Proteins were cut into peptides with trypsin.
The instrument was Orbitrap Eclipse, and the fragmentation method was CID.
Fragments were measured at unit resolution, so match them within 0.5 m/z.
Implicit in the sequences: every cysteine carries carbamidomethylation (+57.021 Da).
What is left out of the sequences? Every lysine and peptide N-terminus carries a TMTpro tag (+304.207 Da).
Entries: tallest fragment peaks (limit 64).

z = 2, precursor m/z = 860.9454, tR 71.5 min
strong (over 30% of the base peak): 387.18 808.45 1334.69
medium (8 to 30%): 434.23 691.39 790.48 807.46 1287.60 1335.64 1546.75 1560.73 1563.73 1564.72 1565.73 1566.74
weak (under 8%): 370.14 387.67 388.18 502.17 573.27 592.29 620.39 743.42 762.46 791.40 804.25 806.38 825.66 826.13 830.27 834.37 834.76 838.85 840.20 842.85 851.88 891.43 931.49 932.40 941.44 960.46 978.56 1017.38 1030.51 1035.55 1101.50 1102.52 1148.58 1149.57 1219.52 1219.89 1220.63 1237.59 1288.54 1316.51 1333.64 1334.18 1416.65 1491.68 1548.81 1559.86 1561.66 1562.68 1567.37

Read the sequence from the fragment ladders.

From precursor m/z 860.9454 and charge 2+, the neutral mass comes to 1719.876 Da.

y ladder, starting at 19.018 for water plus a proton, read from the C-terminus:
y? 387.18: +368.16 = a gap, not read here
y? 502.17: +114.99 = D
y? 573.27: +71.10 = A
y? 830.27: +257.00 = a gap that could be A + W, or C(+57.02) + P, or E + Q, or R + T
y? 931.49: +101.22 = T
y? 1030.51: +99.02 = V
y? 1101.50: +70.99 = A
y? 1287.60: +186.10 = W
Last y ion to MH+: 433.28 = E with the terminal +304.21

b-ion series, N-terminus onward, starting at 1.007 (a proton):
b1 434.23: +433.22 = E with the terminal +304.21
b2 620.39: +186.16 = W
b3 691.39: +71.00 = A
b4 790.48: +99.09 = V
b5 891.43: +100.95 = T
b6 978.56: +87.13 = S
b7 1035.55: +56.99 = G
b8 1148.58: +113.03 = L/I
b9 1219.52: +70.94 = A
b10 1334.69: +115.17 = D
b12 1546.75: +212.06 = a gap that could be D + P, or L/I + V
Subtract the last b ion from the whole peptide (MH+, less water): 156.12 = R

Result: EWAVTSGLAD[gap 212.06]R, incomplete where a mass is shown. Any L could be I.

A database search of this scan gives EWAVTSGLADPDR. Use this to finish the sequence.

212.06 Da is PD, whose residues add up to 212.080.
Calculated mass 1719.875 Da; observed 1719.876 Da.

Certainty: 99%
Peak identities: y3-NH3+ = 370.14, y3+ = 387.18, b1+ = 434.23, y4+ = 502.17, y5+ = 573.27, b2+ = 620.39, b3+ = 691.39, b4+ = 790.48, b4+ isotope = 791.40, y8+ = 830.27, p-H2O++ = 851.88, b5+ = 891.43, y9+ = 931.49, y9+ isotope = 932.40, b6+ = 978.56, y10+ = 1030.51, b7+ = 1035.55, y11+ = 1101.50, y11+ isotope = 1102.52, b8+ = 1148.58, b8+ isotope = 1149.57, b9+ = 1219.52, y12+ = 1287.60, y12+ isotope = 1288.54, b10+ = 1334.69, b10+ isotope = 1335.64, b12+ = 1546.75